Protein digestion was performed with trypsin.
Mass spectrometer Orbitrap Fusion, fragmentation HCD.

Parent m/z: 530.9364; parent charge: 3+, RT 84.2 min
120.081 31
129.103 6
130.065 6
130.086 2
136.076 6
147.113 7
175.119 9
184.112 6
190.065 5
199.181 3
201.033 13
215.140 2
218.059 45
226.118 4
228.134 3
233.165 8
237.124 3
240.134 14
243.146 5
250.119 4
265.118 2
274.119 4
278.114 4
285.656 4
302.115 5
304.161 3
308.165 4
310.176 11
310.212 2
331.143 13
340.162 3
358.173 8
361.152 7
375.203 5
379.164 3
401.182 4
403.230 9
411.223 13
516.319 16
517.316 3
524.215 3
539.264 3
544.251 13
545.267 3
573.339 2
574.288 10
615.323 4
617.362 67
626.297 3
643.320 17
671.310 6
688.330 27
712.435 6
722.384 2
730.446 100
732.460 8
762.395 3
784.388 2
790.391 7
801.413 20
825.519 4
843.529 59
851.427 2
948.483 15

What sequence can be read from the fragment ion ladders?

With a charge of 3+, the precursor at m/z 530.9364 amounts to 1589.787 Da as a neutral molecule.

The y ladder begins at 19.018 (water plus a proton) and is read from the C-terminus:
y1 147.113: +128.095 = K
y2 310.176: +163.063 = Y
y3 411.223: +101.047 = T
y4 574.288: +163.065 = Y
y5 688.330: +114.042 = N
y6 801.413: +113.083 = L/I
y7 948.483: +147.070 = F
From the last y ion up to MH+: 642.31 = a gap of unknown composition

Stepping through the b ions from the N-terminus, beginning from a proton (1.007):
b2 243.146: +242.139 = perhaps E + L/I, or K + N (order unknown)
b3 358.173: +115.027 = D
b4 544.251: +186.078 = W
b5 643.320: +99.069 = V
b6 790.391: +147.071 = F

Reading, N- to C-terminus: [242.139]DWVFLNYTYK (unresolved stretches are given as masses). L is written for L/I.

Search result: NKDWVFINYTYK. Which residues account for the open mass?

242.139: NK, 242.138 by calculation
Its calculated mass is 1589.788 Da, and the precursor gives 1589.787.

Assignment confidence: high
Peak identities: 120.081 = imm F | 129.103 = y1-H2O+ | 130.086 = y1-NH3+ | 136.076 = imm Y | 147.113 = y1+ | 226.118 = b2-NH3+ | 243.146 = b2+ | 310.176 = y2+ | 340.162 = b3-H2O+ | 358.173 = b3+ | 361.152 = int NYT-H2O | 375.203 = int FIN | 379.164 = int NYT | 401.182 = int DWV | 411.223 = y3+ | 544.251 = b4+ | 574.288 = y4+ | 615.323 = a5+ | 626.297 = b5-NH3+ | 643.320 = b5+ | 671.310 = y5-NH3+ | 688.330 = y5+ | 762.395 = a6+ | 784.388 = y6-NH3+ | 790.391 = b6+ | 801.413 = y6+ | 948.483 = y7+